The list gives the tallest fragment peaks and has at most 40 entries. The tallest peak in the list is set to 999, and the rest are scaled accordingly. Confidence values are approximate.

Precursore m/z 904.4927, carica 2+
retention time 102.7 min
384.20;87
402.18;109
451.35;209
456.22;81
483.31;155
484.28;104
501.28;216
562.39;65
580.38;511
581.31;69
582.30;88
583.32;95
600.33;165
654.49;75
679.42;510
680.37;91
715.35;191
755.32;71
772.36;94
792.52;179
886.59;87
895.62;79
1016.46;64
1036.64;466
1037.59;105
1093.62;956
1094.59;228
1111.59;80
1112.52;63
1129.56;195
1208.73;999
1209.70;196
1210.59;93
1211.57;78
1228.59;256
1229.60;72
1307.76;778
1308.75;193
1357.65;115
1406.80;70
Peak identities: 451.35 y_1, 580.38 y_2, 679.42 y_3, 792.52 y_4, 1036.64 y_6, 1093.62 y_7, 1208.73 y_8, 1307.76 y_9, 654.49 y_9++, 1406.80 y_10, 402.18 b_4, 501.28 b_5, 600.33 b_6, 715.35 b_7, 772.36 b_8, 1016.46 b_10, 1129.56 b_11, 1228.59 b_12, 1357.65 b_13, 562.39 y_2-H2O, 384.20 b_4-H2O, 483.31 b_5-H2O, 582.30 b_6-H2O, 583.32 b_6-NH3, 755.32 b_8-NH3, 1111.59 b_11-H2O, 895.62 p-H2O++, 581.31 y_2 M+1, 680.37 y_3 M+1, 1037.59 y_6 M+1, 1094.59 y_7 M+1, 1209.70 y_8 M+1, 1229.60 b_12 M+1, 1308.75 y_9 M+1
Likeliest peptide: SENAVVDGPFLVEK[TMTpro]
Conf.: secure, 99%
Modified residues: a TMTpro tag on K14
Elemental formula: C75[13C]7H131N17[15N]2O26
Monoisotopic mass: 1806.9688 Da
Bond coverage: 9 of 13
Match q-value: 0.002
From protein: NHL repeat-containing protein 2 (NHLRC2, Q8NBF2)
Position in protein: 574-587
Protein's organism: Homo sapiens
Precursor neutral mass: 1806.971 Da
Residues the ladder does not order: S1-A4, P9-F10

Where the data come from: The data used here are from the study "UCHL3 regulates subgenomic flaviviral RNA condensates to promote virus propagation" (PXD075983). The sample originates from Homo sapiens. Sample details: strain: HEK293; material: streptavidin pulldown of cell lysate; extract: biotinylated proteins (BASU proximity labelling, streptavidin enrichment); mixed conditions: ZIKV sfRNA-BoxB or control RNA motif, Zika virus or mock infection. The protease here was trypsin. The instrument was Q Exactive HF, and the fragmentation method was CID. Fragment masses are of low resolution, good to about 0.5 m/z.